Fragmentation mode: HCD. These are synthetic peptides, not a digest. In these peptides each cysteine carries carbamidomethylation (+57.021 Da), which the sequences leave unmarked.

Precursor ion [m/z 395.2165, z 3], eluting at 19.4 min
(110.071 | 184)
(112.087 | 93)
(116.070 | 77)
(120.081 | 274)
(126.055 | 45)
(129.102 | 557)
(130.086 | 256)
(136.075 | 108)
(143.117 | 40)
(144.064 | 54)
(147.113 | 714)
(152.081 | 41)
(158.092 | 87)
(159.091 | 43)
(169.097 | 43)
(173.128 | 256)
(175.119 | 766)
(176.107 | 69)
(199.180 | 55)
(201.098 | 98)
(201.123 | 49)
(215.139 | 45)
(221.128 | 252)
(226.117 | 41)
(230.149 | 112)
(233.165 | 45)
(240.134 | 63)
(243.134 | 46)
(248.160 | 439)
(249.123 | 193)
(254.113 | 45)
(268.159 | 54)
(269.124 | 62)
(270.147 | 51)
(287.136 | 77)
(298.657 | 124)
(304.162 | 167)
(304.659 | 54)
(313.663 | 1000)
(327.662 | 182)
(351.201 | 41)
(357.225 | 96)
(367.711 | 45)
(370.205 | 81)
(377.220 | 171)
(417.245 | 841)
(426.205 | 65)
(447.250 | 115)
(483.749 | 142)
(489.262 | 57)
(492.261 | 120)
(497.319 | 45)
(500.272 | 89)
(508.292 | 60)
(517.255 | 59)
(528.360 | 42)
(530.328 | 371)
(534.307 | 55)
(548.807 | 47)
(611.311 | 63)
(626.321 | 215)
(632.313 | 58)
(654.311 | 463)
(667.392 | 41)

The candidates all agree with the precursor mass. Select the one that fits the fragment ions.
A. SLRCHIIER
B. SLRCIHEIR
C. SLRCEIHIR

A
Ion types: b and y; matched: 12 for A, 8 for B and 7 for C.

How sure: high, 99%
Explained peaks:
- imm. H, 110.071
- imm. R-NH3, 112.087
- y1-NH3+, 158.092
- a2+, 173.128
- y1+, 175.119
- b2+, 201.123
- y2-NH3+, 287.136
- y2+, 304.162
- b5++, 327.662
- b3+, 357.225
- y3+, 417.245
- y7-NH3++, 483.749
- a4+, 489.262
- y7++, 492.261
- b4+, 517.255
- y4+, 530.328
- y8++, 548.807
- a5+, 626.321
- b5+, 654.311
- y5+, 667.392